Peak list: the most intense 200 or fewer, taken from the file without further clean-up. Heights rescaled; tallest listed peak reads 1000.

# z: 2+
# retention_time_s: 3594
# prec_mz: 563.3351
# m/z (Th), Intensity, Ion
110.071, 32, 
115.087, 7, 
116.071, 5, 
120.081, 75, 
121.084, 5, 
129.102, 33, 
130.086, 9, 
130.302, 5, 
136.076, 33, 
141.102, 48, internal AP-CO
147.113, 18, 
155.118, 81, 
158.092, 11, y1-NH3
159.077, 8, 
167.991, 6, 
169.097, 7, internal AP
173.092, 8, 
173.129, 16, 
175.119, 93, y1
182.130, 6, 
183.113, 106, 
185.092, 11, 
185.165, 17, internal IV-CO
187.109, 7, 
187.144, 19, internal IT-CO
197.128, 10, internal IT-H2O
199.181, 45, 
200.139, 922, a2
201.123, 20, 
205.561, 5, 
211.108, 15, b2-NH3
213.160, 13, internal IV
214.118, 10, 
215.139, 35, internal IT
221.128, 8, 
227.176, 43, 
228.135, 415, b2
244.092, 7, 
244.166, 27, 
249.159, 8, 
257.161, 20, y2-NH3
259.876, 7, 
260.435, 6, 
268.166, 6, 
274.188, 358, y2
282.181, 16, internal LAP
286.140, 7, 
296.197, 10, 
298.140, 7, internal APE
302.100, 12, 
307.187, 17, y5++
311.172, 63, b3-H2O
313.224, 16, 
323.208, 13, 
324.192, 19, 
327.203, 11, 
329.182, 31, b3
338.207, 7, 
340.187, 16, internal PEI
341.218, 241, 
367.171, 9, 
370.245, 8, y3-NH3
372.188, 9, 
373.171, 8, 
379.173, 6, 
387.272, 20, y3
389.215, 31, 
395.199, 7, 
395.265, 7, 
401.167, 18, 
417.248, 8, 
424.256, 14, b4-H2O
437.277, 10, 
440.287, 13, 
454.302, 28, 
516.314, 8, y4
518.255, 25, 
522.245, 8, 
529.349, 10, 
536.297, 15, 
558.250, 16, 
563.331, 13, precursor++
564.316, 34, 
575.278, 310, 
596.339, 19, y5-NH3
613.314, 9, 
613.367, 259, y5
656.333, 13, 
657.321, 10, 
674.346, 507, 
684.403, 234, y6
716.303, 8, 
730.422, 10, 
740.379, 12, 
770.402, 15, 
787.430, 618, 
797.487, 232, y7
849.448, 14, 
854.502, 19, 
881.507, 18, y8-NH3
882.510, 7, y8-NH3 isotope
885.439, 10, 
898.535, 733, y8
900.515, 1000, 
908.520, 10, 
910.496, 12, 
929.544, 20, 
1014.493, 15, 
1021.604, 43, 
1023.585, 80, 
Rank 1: NITLAPEIVR
Match confidence: secure
Competing matches: none
PTMs: none
Chemical formula: C50H88N14O15
Monoisotopic mass: 1124.6554 Da
Precursor error: +0.3 ppm
Matched intensity: 48%
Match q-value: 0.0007
Measured neutral mass: 1124.656 Da
Cleavage: one end was not made by the enzyme

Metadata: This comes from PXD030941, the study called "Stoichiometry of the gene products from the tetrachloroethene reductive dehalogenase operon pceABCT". Protease for the digest: trypsin. The instrument in this experiment was Orbitrap Exploris 480.